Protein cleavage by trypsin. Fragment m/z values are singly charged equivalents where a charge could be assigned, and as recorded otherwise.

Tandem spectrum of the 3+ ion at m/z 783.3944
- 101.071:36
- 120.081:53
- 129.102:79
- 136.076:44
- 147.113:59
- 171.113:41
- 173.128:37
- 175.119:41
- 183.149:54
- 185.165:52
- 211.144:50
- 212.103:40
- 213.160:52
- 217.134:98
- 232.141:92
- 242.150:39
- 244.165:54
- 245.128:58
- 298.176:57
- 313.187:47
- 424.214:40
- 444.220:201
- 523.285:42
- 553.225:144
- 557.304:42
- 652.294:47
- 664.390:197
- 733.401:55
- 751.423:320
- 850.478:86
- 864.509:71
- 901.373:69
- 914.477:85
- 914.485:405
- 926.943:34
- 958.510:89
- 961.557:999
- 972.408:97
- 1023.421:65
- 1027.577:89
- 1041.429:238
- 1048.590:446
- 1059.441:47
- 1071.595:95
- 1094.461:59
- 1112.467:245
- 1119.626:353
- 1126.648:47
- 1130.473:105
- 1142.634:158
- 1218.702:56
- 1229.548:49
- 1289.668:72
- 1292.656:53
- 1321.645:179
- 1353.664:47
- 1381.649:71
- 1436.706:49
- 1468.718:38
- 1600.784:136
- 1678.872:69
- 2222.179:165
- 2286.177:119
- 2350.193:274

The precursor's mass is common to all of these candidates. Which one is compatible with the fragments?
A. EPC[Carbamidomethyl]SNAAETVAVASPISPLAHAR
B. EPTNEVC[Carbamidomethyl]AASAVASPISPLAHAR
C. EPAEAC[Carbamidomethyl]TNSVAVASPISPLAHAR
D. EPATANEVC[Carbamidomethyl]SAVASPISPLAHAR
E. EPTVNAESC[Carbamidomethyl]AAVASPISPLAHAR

B
b and y ions matched: 11 for A, 14 for B, 11 for C, 12 for D and 11 for E.

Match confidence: 0.99
What each peak is: 171.113: internal AV, 175.119: y1, 183.149: internal PI-CO, 211.144: internal PI, 242.150: internal AVA, 298.176: internal SPI, 553.225: b5-H2O, 652.294: b6-H2O, 664.390: y6, 751.423: y7, 864.509: y8, 901.373: b8, 961.557: y9, 972.408: b9, 1041.429: b10-H2O, 1048.590: y10, 1059.441: b10, 1112.467: b11-H2O, 1119.626: y11, 1130.473: b11, 1218.702: y12, 1229.548: b12, 1678.872: y17